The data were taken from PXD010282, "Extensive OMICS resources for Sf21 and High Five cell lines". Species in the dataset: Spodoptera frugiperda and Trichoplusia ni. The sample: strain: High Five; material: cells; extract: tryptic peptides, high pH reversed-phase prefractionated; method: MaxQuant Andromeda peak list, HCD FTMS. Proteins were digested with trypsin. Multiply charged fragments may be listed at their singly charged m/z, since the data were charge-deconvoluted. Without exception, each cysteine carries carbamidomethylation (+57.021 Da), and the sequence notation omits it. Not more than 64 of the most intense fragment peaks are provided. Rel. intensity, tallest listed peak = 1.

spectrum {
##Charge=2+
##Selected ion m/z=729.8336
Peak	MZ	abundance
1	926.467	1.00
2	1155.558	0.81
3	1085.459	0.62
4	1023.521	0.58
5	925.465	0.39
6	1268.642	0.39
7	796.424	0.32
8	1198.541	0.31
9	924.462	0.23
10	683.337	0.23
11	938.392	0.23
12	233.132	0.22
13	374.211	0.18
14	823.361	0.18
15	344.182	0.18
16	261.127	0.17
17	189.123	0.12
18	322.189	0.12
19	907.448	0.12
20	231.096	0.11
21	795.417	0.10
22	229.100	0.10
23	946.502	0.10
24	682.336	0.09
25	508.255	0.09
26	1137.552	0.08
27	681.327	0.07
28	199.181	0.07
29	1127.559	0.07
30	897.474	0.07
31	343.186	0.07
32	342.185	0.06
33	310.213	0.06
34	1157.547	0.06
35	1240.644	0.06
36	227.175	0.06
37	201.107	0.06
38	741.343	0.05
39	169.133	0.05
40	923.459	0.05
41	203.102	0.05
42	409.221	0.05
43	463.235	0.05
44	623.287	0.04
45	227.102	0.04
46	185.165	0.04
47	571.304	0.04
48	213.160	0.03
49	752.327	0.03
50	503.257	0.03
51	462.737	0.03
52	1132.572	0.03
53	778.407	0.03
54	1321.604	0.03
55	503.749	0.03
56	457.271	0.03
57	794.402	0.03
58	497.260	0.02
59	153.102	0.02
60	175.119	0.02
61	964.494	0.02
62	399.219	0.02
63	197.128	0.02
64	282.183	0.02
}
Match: M[Oxidation]LIFDAEDMTTR (prob. 0.99)
Modifications: oxidation on M1; Molecular formula: C61H99N15O22S2; Monoisotopic mass: 1457.6531 Da; Error: -0.3 ppm; Backbone bonds with an ion: 8 of 11; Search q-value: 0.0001; Measured neutral mass: 1457.653 Da
Peak identities:
y(1)+ +R 175.119
y(4)+ +MTT 508.255
y(5)+ +D 623.287
y(6)+ +E 752.327
y(7)+ +A 823.361
y(8)+ +D 938.392
y(9)+ +F 1085.459
y(10)+ +I 1198.541
b(2)+ +M[Oxidation]L 261.127
b(3)+ +I 374.211
b(2)-CH4SO+ 197.128
b(3)-CH4SO+ 310.213
a(2)+ 233.132